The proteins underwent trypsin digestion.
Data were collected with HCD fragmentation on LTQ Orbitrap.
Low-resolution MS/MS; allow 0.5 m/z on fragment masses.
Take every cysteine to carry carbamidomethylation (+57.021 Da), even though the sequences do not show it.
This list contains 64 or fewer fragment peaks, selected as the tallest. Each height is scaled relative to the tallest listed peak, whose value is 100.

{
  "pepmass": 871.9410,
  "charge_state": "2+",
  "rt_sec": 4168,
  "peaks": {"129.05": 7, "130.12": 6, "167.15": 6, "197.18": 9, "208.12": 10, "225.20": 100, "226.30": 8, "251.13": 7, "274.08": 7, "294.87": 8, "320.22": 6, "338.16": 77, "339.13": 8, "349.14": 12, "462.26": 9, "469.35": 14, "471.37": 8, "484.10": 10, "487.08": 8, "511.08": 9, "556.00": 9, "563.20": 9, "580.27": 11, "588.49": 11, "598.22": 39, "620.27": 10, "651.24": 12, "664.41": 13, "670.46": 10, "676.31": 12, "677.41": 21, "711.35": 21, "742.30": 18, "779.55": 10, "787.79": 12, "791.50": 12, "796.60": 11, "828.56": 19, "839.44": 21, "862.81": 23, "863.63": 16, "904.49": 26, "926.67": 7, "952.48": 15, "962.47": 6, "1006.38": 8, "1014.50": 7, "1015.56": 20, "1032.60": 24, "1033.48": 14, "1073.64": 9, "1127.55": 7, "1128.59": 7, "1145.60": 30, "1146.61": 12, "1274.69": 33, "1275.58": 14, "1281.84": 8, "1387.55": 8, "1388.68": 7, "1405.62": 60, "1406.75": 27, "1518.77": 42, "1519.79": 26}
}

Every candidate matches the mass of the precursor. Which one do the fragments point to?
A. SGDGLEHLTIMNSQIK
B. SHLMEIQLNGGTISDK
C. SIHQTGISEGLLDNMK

B, i.e. SHLMEIQLNGGTISDK.

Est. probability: 0.99
Fragment matches:
129.05	y1-H2O
197.18	a2
208.12	b2-NH3
225.20	b2
320.22	b3-H2O
338.16	b3
349.14	y3
462.26	y4
469.35	b4
563.20	y5
580.27	b5-H2O
598.22	b5
620.27	y6
677.41	y7
711.35	b6
791.50	y8
828.56	y15^2
839.44	b7
862.81	precursor-H2O^2
904.49	y9
952.48	b8
1014.50	y10-H2O
1015.56	y10-NH3
1032.60	y10
1033.48	y10 M+1
1127.55	y11-H2O
1128.59	y11-NH3
1145.60	y11
1146.61	y11 M+1
1274.69	y12
1275.58	y12 M+1
1387.55	y13-H2O
1405.62	y13
1406.75	y13 M+1
1518.77	y14
1519.79	y14 M+1